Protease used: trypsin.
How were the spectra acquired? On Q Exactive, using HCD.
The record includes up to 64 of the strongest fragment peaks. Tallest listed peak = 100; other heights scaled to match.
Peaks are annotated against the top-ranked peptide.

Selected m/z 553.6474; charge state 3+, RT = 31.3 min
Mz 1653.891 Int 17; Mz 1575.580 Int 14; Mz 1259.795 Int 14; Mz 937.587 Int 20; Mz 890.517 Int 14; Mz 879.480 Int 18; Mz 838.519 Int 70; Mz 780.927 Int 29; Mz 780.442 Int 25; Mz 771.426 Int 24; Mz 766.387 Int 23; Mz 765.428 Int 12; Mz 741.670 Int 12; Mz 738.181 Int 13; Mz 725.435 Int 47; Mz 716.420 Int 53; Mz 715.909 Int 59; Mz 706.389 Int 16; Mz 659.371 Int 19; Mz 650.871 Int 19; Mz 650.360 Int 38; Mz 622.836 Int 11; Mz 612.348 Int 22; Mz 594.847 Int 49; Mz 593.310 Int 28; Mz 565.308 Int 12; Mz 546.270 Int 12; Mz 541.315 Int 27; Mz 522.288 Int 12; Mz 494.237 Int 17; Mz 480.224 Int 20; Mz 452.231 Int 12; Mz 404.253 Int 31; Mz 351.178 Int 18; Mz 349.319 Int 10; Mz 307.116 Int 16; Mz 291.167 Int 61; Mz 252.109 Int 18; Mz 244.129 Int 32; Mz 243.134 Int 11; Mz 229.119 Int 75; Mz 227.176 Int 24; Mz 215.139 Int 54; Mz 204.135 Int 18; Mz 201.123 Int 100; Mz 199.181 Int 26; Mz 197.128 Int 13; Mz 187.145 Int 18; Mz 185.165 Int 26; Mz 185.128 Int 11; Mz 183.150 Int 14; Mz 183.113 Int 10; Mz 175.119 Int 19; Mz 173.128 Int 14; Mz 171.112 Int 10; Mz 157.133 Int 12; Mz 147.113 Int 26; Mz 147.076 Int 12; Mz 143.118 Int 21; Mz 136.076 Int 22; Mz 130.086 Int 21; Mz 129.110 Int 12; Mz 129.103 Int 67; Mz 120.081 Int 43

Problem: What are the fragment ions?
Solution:
147.113  y1 +K
204.135  y2 +G
291.167  y3 +S
404.253  y4 +I
541.315  y5 +H
612.348  y6 +A
725.435  y7 +L
838.519  y8 +I
937.587  y9 +V
594.847  y12²⁺ +GGH
659.371  y13²⁺ +E
715.909  y14²⁺ +I
780.442  y15²⁺ +E
229.119  b2 +VE
129.103  y1-H2O
130.086  y1-NH3
650.360  y13-H2O²⁺
771.426  y15-H2O²⁺
201.123  a2
157.133  internal-LA-CO
185.128  internal-LA
199.181  internal-IL-CO
215.139  internal-EI-CO
227.176  internal-IL
243.134  internal-EI
252.109  internal-GGH
351.178  internal-GGHV

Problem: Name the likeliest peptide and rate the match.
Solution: VEIEGGHVILAHISGK, confident, 99%

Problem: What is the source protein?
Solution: Translation initiation factor IF-1 (infA, B0MGW0, Anaerostipes caccae), residues 24 to 39.

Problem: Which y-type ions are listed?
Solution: y1, y2, y3, y4, y5, y6, y7, y8, y9, y12, y13, y14 and y15.